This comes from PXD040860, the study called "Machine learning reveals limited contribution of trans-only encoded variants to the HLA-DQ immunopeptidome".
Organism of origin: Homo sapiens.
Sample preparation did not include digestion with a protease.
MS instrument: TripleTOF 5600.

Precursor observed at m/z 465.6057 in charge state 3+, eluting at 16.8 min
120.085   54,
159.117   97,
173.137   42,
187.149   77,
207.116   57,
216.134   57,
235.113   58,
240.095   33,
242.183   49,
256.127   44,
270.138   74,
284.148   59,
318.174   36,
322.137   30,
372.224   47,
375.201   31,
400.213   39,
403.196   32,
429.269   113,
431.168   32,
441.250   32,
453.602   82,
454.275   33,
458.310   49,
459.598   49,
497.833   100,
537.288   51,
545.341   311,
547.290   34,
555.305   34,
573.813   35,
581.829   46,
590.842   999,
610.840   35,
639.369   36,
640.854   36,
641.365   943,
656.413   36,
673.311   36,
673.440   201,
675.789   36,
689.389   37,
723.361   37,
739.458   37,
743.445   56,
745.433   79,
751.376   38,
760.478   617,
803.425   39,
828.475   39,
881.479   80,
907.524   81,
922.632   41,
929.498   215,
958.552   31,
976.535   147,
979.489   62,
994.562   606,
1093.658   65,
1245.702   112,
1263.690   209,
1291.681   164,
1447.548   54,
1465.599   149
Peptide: ITSVSFSKSGRLL [0.99]
Molecular formula: C62H107N17O19
Intensity explained: 67%
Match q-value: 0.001
Protein: Guanine nucleotide-binding protein G(I)/G(S)/G(T) subunit beta-1 (GNB1, P62873)
Species: Homo sapiens
Precursor neutral mass: 1393.795 Da
Assigned peaks:
a2: 187.149
int. SF-CO: 207.116
int. SK: 216.134
int. SF: 235.113
int. SFS: 322.137
y7-NH3^2: 372.224
y8^2: 454.275
y4: 458.310
p-H2O^3: 459.598
y5: 545.341
y11-H2O^2: 581.829
y11^2: 590.842
y12^2: 641.365
y6-NH3: 656.413
y6: 673.440
y7-NH3: 743.445
y7: 760.478
y8: 907.524
b10-H2O: 976.535
y9: 994.562
y10: 1093.658
b12-H2O: 1245.702
b12: 1263.690